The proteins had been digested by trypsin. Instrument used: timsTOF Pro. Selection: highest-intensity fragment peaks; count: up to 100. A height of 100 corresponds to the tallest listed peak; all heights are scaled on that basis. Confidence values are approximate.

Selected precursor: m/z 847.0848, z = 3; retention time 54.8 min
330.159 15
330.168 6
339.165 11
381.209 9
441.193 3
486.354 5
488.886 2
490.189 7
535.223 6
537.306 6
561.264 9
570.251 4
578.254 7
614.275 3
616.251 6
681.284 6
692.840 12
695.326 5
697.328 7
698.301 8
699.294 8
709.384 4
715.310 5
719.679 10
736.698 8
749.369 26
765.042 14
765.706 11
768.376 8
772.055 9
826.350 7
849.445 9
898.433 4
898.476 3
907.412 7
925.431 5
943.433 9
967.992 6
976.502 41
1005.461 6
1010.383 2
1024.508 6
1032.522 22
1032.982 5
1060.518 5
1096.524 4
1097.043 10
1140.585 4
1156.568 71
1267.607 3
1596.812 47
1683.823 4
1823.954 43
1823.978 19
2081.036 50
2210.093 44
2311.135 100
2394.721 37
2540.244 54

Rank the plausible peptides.
- EVTEEQQVVIDEKDSTTAGVFSK (99%)

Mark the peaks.
y3 381.21, y5 537.31, y7 709.38, y11 1140.59, y13^2+ 692.84, y14^2+ 749.37, y15 1596.81, y17 1823.95, y18^2+ 976.50, y19 2081.04, y20 2210.09, y21 2311.14, b3 330.17, b8 943.43, y18-NH3^2+ 967.99, y19-NH3^2+ 1032.52, y20-H2O^2+ 1096.52, y20-NH3^2+ 1097.04, b4-H2O 441.19, b5-H2O 570.25, b6-H2O 698.30, b6-NH3 699.29, b7-H2O 826.35, b8-H2O 925.43, b9-H2O 1024.51, b16-NH3^2+ 907.41

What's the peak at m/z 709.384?
Peak at m/z 709.384, assigned y7: the last 7 residues (TAGVFSK), charge 1+.

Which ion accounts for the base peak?
m/z 2311.135: y21, the last 21 residues (TEEQQVVIDEKDSTTAGVFSK), charge 1+.

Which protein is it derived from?
Tetratricopeptide repeat-containing protein (SAMN05444388_103196, A0A1M5KUA8), residues 19 to 41.

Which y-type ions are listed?
y3, y5, y7, y11, y13, y14, y15, y17, y18, y19, y20 and y21.